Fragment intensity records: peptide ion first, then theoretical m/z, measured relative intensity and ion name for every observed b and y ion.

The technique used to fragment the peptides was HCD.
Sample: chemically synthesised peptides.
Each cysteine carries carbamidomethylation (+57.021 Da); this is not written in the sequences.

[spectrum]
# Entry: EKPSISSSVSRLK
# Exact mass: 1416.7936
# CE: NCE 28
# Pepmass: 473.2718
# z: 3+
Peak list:
	147.113	2 (y1)
	301.703	2 (y5^2)
	345.219	3 (y6^2)
	388.735	3 (y7^2)
	432.251	4 (y8^2)
	488.793	3 (y9^2)
	503.330	11 (y4)
	532.309	6 (y10^2)
	580.835	100 (y11^2)
	602.398	6 (y5)
	689.430	6 (y6)
	776.462	5 (y7)
	816.410	1 (b8)
	863.495	7 (y8)
	976.579	2 (y9)
	1063.611	2 (y10)

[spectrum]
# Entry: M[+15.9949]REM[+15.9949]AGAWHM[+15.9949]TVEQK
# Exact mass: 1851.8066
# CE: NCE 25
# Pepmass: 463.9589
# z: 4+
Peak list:
	147.113	6 (y1)
	217.097	6 (b3^2)
	275.171	11 (y2)
	290.615	43 (b4^2)
	304.144	4 (b2)
	326.133	11 (b5^2)
	354.644	6 (b6^2)
	368.157	2 (b9^3)
	376.186	4 (y6^2)
	382.518	2 (y9^3)
	401.526	2 (y10^3)
	404.214	8 (y3)
	425.205	12 (y11^3)
	433.186	25 (b3)
	444.716	15 (y7^2)
	474.216	2 (y12^3)
	503.282	4 (y4)
	517.231	2 (y13^3)
	537.755	34 (y8^2)
	569.264	15 (y14^3)
	573.274	38 (y9^2)
	580.222	16 (b4)
	601.785	100 (y10^2)
	604.330	11 (y5)
	637.303	54 (y11^2)
	651.259	4 (b5)
	675.773	4 (b11^2)
	708.280	4 (b6)
	710.821	2 (y12^2)
	725.307	2 (b12^2)
	751.365	10 (y6)
	789.829	2 (b13^2)
	888.424	4 (y7)

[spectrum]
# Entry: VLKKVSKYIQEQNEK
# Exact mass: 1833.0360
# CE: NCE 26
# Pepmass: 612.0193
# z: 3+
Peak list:
	147.113	19 (y1)
	213.160	18 (b2)
	276.155	4 (y2)
	341.255	2 (b3)
	390.198	4 (y3)
	392.276	12 (b7^2)
	444.725	7 (y7^2)
	469.350	7 (b4)
	473.808	20 (b8^2)
	518.257	12 (y4)
	526.256	3 (y8^2)
	530.350	35 (b9^2)
	568.418	10 (b5)
	590.304	9 (y9^2)
	594.379	15 (b10^2)
	633.820	18 (y10^2)
	647.299	22 (y5)
	658.900	5 (b11^2)
	683.354	49 (y11^2)
	722.930	4 (b12^2)
	747.402	87 (y12^2)
	775.358	34 (y6)
	779.951	11 (b13^2)
	783.545	6 (b7)
	811.449	100 (y13^2)
	844.473	18 (b14^2)
	867.991	11 (y14^2)
	888.442	14 (y7)
	946.608	4 (b8)
	1051.505	10 (y8)

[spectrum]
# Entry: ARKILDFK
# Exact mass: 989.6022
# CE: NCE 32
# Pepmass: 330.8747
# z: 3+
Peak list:
	147.113	71 (y1)
	228.146	25 (b2)
	235.166	8 (b4^2)
	294.181	81 (y2)
	349.221	6 (b6^2)
	356.240	100 (b3)
	409.208	23 (y3)
	469.325	26 (b4)
	522.292	16 (y4)
	582.409	7 (b5)
	697.436	13 (b6)

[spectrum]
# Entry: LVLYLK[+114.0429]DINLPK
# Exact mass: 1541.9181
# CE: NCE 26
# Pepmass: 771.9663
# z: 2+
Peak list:
	147.113	12 (y1)
	213.160	41 (b2)
	244.166	70 (y2)
	326.244	32 (b3)
	357.250	10 (y3)
	471.293	14 (y4)
	489.307	24 (b4)
	527.816	10 (y8^2)
	602.391	8 (b5)
	609.348	66 (y9^2)
	665.890	100 (y10^2)
	699.404	28 (y6)
	715.424	18 (y11^2)
	844.529	10 (b6)
	941.541	66 (y7)
	959.556	9 (b7)
	1054.625	51 (y8)
	1217.689	55 (y9)
	1299.767	34 (b10)
	1330.773	38 (y10)